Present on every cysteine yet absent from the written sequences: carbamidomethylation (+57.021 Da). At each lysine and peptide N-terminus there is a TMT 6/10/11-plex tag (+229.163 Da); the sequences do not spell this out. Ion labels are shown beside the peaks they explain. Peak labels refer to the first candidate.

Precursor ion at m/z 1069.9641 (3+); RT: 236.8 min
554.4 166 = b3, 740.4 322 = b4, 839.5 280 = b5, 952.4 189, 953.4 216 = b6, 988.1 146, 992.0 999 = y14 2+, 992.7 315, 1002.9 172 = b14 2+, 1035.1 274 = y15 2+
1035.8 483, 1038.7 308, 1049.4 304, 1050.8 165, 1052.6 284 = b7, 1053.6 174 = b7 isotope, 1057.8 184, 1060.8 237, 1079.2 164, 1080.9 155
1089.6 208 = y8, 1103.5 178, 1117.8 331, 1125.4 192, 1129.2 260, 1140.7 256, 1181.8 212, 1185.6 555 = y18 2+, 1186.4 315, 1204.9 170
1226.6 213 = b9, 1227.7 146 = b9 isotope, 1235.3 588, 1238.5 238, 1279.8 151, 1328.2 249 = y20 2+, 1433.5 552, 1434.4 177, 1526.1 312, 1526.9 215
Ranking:
  NPLWVNVSSPPLLKDELLTSLGK [0.90]
Calculated monoisotopic mass: 3206.8887 Da
Precursor mass error: -5.7 ppm
Bonds covered: 9 of 22
Observed mass: 3206.870 Da

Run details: Source species: Rattus norvegicus. The sample: strain: Han Wistar (RjHan:WI); time: 12 weeks on diet; diet: CDAA and CSAA animals mixed in one TMT plex. The proteins had been digested by trypsin. Spectra were recorded on Orbitrap Fusion Lumos using CID fragmentation. Fragment masses are of low resolution, good to about 0.5 m/z.